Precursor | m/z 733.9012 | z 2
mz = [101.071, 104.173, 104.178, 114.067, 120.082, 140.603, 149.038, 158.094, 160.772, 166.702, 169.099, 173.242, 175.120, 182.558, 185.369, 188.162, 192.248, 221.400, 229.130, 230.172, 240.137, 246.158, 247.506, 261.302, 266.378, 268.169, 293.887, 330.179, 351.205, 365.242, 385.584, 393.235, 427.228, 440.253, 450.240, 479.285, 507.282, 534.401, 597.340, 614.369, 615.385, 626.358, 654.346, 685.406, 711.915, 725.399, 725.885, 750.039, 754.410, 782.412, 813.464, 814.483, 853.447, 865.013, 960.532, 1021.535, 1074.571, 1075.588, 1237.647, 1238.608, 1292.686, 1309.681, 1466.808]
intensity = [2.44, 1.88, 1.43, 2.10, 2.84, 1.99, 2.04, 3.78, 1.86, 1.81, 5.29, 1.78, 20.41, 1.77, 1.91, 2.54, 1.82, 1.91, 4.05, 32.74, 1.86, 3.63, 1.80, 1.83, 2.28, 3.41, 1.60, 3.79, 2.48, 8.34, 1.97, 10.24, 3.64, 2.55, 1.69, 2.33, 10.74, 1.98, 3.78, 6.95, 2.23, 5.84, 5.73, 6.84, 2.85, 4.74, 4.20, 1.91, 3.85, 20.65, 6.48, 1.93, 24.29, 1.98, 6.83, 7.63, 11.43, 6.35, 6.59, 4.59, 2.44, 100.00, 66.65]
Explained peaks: [(175.120, "y1"), (246.158, "y2"), (614.369, "y6"), (685.406, "y7"), (813.464, "y8"), (960.532, "y9"), (1074.571, "y10"), (393.235, "b1"), (507.282, "b2"), (654.346, "b3"), (782.412, "b4"), (853.447, "b5"), (1021.535, "b7"), (1292.686, "b10"), (158.094, "y1-17"), (229.130, "y2-17"), (330.179, "y3-17"), (597.340, "y6-17"), (365.242, "a1"), (479.285, "a2"), (626.358, "a3"), (754.410, "a4"), (725.399, "precursor-17^2+"), (1466.808, "precursor"), (240.137, "int. APA"), (268.169, "int. PAV"), (440.253, "int. PAVTA"), (101.071, "imm. Q"), (120.082, "imm. F"), (230.172, "whole tag")]
Peptide call: [TMT6plex]-YNFQAPAVTAR
Certainty: 99%
Also possible: none
Calculated monoisotopic mass: 1465.7881 Da | Matched intensity: 62% | Bond coverage: 8 of 10 | Taxon: Mus musculus | Neutral mass: 1465.788 Da | Order taken from the database: P6-A7, V8-T9

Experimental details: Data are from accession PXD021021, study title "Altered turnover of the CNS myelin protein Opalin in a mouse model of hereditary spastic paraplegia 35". The specimen is from Mus musculus. Sample conditions: material: brain myelin; mixed conditions: wild type and FA2H knockout at 6, 13 and 17 months. Enzyme used for proteolysis: trypsin. MS/MS acquired on LTQ Orbitrap Velos. Processing: isotope clusters collapsed and converted to charge 1; other peaks left as measured.